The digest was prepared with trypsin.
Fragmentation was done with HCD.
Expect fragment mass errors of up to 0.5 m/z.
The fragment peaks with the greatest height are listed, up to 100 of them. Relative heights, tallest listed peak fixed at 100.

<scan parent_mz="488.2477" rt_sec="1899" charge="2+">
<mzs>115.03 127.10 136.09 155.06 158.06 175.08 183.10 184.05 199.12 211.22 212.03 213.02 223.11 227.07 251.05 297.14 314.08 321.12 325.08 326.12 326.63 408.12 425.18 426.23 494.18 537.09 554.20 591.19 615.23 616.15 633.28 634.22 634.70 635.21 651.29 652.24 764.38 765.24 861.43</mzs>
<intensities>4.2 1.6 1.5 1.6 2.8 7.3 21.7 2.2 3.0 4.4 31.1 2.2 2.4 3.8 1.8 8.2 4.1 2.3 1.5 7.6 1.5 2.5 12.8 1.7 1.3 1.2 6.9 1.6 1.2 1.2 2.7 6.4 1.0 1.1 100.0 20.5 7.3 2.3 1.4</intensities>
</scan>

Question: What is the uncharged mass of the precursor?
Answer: In daltons, 974.481, from (m/z − 1.00728) × 2.

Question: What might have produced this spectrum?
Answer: {"GGPLPESYR": 0.99}

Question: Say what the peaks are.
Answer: y1 at 175.08 | y3 at 425.18 | y4 at 554.20 | y5 at 651.29 | y5²⁺ at 326.12 | y6 at 764.38 | b2 at 115.03 | b3 at 212.03 | y1-NH3 at 158.06 | y2-NH3 at 321.12 | y3-NH3 at 408.12 | y5-H2O at 633.28 | y5-NH3 at 634.22 | a4 at 297.14 | imm Y at 136.09 | y3 13C at 426.23 | y5 13C at 652.24 | y6 13C at 765.24

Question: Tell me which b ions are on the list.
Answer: b2 and b3.

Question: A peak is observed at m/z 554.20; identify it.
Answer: It is y4 at m/z 554.20: the last 4 residues (ESYR), charge 1+.

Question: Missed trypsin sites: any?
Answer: There are none.

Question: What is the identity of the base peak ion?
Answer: For m/z 651.29, the assignment is y5: the last 5 residues (PESYR), charge 1+.